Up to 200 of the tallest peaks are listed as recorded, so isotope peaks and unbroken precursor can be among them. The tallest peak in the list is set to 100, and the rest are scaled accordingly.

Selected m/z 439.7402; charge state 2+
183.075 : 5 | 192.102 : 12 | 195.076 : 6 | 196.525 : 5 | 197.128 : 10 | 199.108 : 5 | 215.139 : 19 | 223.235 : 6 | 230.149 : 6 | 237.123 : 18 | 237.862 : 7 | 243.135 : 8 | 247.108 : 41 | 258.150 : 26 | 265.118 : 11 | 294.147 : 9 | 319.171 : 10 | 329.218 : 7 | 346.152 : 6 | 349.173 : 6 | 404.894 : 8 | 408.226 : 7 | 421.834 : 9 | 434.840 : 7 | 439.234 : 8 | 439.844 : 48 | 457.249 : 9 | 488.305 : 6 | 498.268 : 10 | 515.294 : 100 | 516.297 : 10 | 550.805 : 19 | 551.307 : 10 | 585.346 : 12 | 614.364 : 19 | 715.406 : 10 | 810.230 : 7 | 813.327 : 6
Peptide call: YTVPVSGR (confidence 99%)
Mods: none | Molecular formula: C39H63N11O12 | Calculated monoisotopic mass: 877.4658 Da | Explained intensity: 50% | From protein: Methyltransferase type 12 (CT1637, Q8KBZ3) | Residues: 6-13 | Neutral mass: 877.466 Da | Stretches of unproven order: P4-V5, S6-R8
Fragment matches:
319.171: y3
515.294: y5
258.150: y5²⁺
614.364: y6
715.406: y7
265.118: b2
498.268: y5-NH3
247.108: b2-H2O
237.123: a2
197.128: int. VP
516.297: y5+i

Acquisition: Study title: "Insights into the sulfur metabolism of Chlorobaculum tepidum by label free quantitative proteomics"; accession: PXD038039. The sample originates from Chlorobaculum tepidum TLS. Digestion of the proteins employed trypsin. The method of fragmentation was HCD.